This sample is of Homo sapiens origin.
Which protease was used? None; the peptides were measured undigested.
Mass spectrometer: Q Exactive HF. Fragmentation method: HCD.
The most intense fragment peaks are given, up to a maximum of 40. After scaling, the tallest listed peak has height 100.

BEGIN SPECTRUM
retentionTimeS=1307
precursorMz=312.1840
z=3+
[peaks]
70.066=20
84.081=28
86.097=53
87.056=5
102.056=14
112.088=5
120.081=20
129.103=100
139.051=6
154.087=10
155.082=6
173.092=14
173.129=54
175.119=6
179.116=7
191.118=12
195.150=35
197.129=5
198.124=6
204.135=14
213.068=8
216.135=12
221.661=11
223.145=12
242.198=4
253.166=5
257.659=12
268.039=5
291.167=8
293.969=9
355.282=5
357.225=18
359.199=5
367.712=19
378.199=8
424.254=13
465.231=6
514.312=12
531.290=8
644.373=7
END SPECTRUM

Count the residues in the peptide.
Residues: 9.

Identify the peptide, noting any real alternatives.
SLRISSSKG (confident)

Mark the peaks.
| m/z | ion |
|---|---|
| 204.135 | y2 |
| 291.167 | y3 |
| 378.199 | y4 |
| 465.231 | y5 |
| 367.712 | y7^2 |
| 424.254 | y8^2 |
| 357.225 | b3 |
| 179.116 | b3^2 |
| 644.373 | b6 |
| 359.199 | y7-17^2 |
| 173.129 | a2 |
| 84.081 | Imm-K-17 |
| 86.097 | Imm-L/I |
| 112.088 | Imm-R-17 |

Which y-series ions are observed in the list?
y2, y3, y4, y5, y7 and y8.

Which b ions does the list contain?
b3 and b6.